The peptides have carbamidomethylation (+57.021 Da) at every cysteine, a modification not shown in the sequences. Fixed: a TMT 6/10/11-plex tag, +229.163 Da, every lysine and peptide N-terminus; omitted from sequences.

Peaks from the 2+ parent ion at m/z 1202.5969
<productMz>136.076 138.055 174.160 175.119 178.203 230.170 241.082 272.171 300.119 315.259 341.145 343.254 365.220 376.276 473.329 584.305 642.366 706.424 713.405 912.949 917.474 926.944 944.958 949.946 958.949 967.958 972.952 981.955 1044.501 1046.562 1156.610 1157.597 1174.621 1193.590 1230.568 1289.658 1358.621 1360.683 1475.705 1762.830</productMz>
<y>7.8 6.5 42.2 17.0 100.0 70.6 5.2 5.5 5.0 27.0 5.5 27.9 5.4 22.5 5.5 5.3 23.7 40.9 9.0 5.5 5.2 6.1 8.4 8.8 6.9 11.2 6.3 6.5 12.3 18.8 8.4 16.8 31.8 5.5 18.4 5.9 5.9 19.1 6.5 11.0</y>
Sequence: LPSDASEDADQPAGDSAIFLR
ID confidence: 99%
PTMs: only the fixed ones
Calculated mass: 2403.1757 Da
Precursor mass error: +1.5 ppm
Intensity explained: 59%
Cleavages seen: 10 of 20
Measured neutral mass: 2403.179 Da
Order taken from the database: P2-D4, S6-E7, P12-D15, S16-L20
Peak assignments: 175.12 (y(1)), 706.42 (y(6)), 1046.56 (y(10)), 1174.62 (y(11)), 1289.66 (y(12)), 1360.68 (y(13)), 1475.71 (y(14)), 1762.83 (y(17)), 343.25 (b(1)), 642.37 (b(4)), 713.41 (b(5)), 1044.50 (b(8)), 1230.57 (b(10)), 1358.62 (b(11)), 1156.61 (y(11)-H2O), 1157.60 (y(11)-NH3), 315.26 (a(1)), 1193.59 (parent-H2O^2), 300.12 (internal PSD), 341.15 (internal DQP), 230.17 (intact tag)

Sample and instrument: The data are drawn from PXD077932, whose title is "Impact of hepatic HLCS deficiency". The biological material was derived from Mus musculus. Sample details: run type: fraction series; material: liver; genotype: Hlcs floxed; time: 24 h fasted; tmt mix: eGFP-injected control and iCre-injected Hlcs liver knockout; fraction: 18. The enzyme used for digestion was trypsin. Fragment spectra were generated by HCD and measured on Orbitrap Fusion Lumos.